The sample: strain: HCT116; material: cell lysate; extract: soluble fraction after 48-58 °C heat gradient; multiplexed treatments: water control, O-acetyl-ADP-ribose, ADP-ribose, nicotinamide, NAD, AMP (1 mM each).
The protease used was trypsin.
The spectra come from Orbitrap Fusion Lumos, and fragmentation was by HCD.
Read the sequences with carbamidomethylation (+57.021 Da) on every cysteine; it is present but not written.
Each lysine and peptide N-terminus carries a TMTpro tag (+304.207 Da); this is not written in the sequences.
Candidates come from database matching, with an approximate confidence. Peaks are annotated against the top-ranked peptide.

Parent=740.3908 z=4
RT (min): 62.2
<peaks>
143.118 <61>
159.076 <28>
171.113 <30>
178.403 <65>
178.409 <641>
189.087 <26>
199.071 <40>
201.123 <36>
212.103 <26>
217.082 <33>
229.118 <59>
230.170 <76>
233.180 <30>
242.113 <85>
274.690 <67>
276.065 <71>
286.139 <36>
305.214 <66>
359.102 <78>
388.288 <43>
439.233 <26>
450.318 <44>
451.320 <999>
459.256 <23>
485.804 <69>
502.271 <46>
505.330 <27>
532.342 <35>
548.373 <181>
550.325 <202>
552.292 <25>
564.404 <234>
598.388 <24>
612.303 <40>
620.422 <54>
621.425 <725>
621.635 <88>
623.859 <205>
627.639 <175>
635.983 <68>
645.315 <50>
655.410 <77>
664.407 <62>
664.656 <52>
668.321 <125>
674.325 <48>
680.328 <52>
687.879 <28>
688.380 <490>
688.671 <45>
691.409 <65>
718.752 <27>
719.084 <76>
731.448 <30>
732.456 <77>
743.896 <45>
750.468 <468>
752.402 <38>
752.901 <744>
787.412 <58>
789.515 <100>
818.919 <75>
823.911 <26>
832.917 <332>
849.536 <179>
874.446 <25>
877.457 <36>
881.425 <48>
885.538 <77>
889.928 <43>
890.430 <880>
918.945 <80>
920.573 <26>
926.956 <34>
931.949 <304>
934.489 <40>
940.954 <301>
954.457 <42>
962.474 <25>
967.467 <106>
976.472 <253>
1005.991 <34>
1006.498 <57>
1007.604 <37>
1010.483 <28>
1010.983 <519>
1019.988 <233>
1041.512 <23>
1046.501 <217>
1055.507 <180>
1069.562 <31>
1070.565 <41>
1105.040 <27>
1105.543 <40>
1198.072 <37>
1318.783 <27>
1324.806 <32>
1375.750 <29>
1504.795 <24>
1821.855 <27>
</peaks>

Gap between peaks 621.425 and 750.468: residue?
Observed difference: 129.043. Matching residue: glutamate (E). Residue mass: 129.043.

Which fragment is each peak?
y1: 451.32
y2: 564.40
y3: 621.43
y4: 750.47
y5: 849.54
y6: 920.57
y7: 1007.60
b6 2+: 485.80
b7 2+: 550.33
b8 2+: 623.86
b9: 1375.75
b9 2+: 688.38
b10: 1504.80
b10 2+: 752.90
b11 2+: 832.92
b12 2+: 890.43
b13 2+: 940.95
b14 2+: 976.47
b15 2+: 1019.99
b16 2+: 1055.51
b17 2+: 1105.04
b19 2+: 1198.07
y4-H2O: 732.46
b10-H2O 2+: 743.90
b11-H2O 2+: 823.91
b12-H2O 2+: 881.43
b13-H2O 2+: 931.95
b14-H2O 2+: 967.47
b15-H2O 2+: 1010.98
b16-H2O 2+: 1046.50
int. GL-CO: 143.12
int. AS: 159.08
int. GL: 171.11
int. DT-CO: 189.09
int. DT-H2O: 199.07
int. VE-CO: 201.12
int. DT: 217.08
int. VE: 229.12
int. CD: 276.07
int. VEG: 286.14
cleaved tag: 305.21
b17 2+ isotope: 1105.54

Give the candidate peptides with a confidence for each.
ERPGLIEFEECDTASAVEGIK
Certainty: very strong
Other contenders: -

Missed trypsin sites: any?
There are none.

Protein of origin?
F-BAR domain only protein 2 (FCHO2, Q0JRZ9), residues 263 to 283.